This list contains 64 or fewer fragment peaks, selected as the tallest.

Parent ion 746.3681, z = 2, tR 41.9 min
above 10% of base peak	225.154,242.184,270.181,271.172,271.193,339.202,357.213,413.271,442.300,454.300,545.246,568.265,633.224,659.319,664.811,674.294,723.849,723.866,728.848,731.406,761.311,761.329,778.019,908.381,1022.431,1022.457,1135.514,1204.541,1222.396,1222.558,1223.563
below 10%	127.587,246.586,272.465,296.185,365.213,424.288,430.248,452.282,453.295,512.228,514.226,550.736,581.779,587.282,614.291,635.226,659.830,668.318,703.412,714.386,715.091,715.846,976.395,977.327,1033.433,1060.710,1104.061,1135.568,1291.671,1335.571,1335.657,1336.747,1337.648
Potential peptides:
- [Carbamidomethyl]-VLSLNFSEC[Carbamidomethyl]HTK [80%]
Precursor neutral mass: 1490.722 Da
Assigned peaks:
a2: 242.184
b2: 270.181
b3-H2O: 339.202
b3: 357.213
b4-H2O: 452.282
y4: 545.246
y9^2: 568.265
y11-H2O^2: 659.319
b11-NH3^2: 664.811
y11^2: 668.318
y5: 674.294
a6: 703.412
b6-NH3: 714.386
b6: 731.406
y6: 761.329
y7: 908.381
y8: 1022.431
y9: 1135.514
y10-H2O: 1204.541
y10: 1222.558
y10 13C: 1223.563
y11: 1335.657

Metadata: Derived from Homo sapiens. Recorded for this sample: strain: FreeStyle 293-F; material: cells; treatment: biotinylated GCGR agonist; dose: 1 µM; time: 10 min. Protein cleavage by trypsin.